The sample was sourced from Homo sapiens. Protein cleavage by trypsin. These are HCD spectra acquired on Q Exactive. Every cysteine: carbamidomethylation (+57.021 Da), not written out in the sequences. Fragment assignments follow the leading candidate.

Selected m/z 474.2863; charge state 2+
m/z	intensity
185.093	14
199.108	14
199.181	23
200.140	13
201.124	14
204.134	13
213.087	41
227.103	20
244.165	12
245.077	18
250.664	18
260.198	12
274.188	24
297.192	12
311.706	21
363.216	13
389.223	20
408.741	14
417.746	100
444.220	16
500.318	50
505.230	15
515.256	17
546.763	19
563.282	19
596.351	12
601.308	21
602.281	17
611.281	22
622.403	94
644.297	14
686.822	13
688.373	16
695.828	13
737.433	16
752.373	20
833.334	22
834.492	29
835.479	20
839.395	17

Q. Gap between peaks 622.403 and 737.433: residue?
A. That is a gap of 115.030, so it matches aspartate (D) (residue mass 115.027).

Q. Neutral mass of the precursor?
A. Neutral mass = 2 × (m/z − 1.00728) = 946.558 Da.

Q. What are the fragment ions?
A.
260.198,y2
311.706,y5²⁺
363.216,internal PHK
408.741,y7-H2O²⁺
417.746,y7²⁺
622.403,y5
688.373,b6
737.433,y6
834.492,y7

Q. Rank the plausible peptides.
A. IPDPHKLK
Assignment confidence: 99%

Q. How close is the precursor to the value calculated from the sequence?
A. With a calculated m/z of 474.2873, the error comes to -2.1 ppm.

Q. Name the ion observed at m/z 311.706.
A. The ion y5²⁺ accounts for m/z 311.706: the last 5 residues (PHKLK), charge 2+.